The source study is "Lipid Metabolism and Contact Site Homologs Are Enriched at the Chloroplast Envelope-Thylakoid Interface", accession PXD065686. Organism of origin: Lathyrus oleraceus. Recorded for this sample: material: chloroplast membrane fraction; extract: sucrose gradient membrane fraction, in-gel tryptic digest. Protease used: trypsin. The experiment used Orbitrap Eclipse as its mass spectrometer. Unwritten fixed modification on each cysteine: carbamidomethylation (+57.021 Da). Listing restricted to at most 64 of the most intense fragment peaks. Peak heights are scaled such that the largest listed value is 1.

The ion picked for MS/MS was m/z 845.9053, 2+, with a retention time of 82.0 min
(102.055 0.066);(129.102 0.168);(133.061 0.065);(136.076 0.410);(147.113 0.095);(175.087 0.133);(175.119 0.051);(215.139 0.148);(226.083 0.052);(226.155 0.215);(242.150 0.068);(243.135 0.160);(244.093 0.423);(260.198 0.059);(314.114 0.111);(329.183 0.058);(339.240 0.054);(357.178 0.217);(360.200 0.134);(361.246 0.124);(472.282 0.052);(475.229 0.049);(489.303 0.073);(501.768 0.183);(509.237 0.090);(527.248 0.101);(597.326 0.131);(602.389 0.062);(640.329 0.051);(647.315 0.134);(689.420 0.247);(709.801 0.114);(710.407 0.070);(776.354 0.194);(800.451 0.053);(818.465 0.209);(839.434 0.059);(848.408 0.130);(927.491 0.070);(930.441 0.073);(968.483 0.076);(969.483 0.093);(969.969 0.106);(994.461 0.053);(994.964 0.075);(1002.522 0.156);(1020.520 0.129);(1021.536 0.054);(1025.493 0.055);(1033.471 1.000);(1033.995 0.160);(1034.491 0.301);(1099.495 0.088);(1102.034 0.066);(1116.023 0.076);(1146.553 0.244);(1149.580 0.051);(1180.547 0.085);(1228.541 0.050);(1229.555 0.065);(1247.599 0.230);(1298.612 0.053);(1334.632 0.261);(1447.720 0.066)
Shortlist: {"DQLSTIWAETADNAR": "almost certain, 99%"}
Mods: none; Monoisotopic mass: 1689.7958 Da; Error: +0.1 ppm; Matched intensity: 39%; Source protein: Inactive ATP-dependent zinc metalloprotease FTSHI 2 (KIW84_058165, A0A9D5APW6); Organism: Pisum sativum; Measured neutral mass: 1689.796 Da; Residues whose order the peaks leave open: D1-Q2, W7-A8, T10-A11, N13-A14
Ions assigned: 102.055 E immonium; 175.119 y(1); 226.083 b(2)-H2O; 244.093 b(2); 329.183 a(3); 357.178 b(3); 360.200 y(3); 475.229 y(4); 527.248 b(5)-H2O; 640.329 b(6)-H2O; 647.315 y(6); 776.354 y(7); 1033.471 y(9); 1146.553 y(10); 1247.599 y(11); 1334.632 y(12); 1447.720 y(13)